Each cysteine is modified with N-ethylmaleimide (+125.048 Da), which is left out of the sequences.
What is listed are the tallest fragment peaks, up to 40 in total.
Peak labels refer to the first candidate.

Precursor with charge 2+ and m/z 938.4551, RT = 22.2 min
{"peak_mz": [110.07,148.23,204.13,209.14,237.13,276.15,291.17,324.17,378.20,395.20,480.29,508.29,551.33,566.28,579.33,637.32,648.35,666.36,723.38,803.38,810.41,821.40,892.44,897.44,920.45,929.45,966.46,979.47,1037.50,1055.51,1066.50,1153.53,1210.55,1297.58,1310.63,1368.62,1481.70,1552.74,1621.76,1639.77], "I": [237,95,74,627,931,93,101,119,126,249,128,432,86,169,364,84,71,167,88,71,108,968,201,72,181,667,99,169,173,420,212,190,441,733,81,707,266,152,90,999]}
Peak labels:
- y2 +GK, 204.13
- y3 +S, 291.17
- y4 +S, 378.20
- y6 +ST, 566.28
- y7 +A, 637.32
- y9 +PS, 821.40
- y10 +A, 892.44
- y11 +S, 979.47
- y12 +S, 1066.50
- y13 +S, 1153.53
- y14 +G, 1210.55
- y15 +S, 1297.58
- y16 +A, 1368.62
- y17 +L, 1481.70
- y18 +A, 1552.74
- y19 +S, 1639.77
- b2 +HV, 237.13
- b3 +S, 324.17
- b4 +A, 395.20
- b5 +L, 508.29
- b6 +A, 579.33
- b7 +S, 666.36
- b8 +G, 723.38
- b9 +S, 810.41
- b10 +S, 897.44
- b12 +SA, 1055.51
- b15 +PSA, 1310.63
- y9-H2O, 803.38
- y19-H2O, 1621.76
- b7-H2O, 648.35
- b11-H2O, 966.46
- b12-H2O, 1037.50
- a2, 209.14
- a5, 480.29
- a6, 551.33
- precursor-H2O^2+, 929.45
- imm. H, 110.07
Putative peptide: HVSALASGSSSAPSASTSSGK - near certain, 99%
Precursor mass error: -0.7 ppm
Intensity explained: 97%
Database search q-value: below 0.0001
Neutral mass: 1874.896 Da
Residues whose order the peaks leave open: H1-V2, P13-S14, S16-T17, G20-K21

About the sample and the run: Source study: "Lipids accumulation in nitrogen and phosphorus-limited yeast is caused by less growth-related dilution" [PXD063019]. Species in the dataset: Yarrowia lipolytica and Rhodotorula toruloides. Conditions of this sample: strain: IFO0880; material: cells; method: label-free data-dependent acquisition, Orbitrap Fusion Lumos. Digest: trypsin. The data were collected using HCD fragmentation.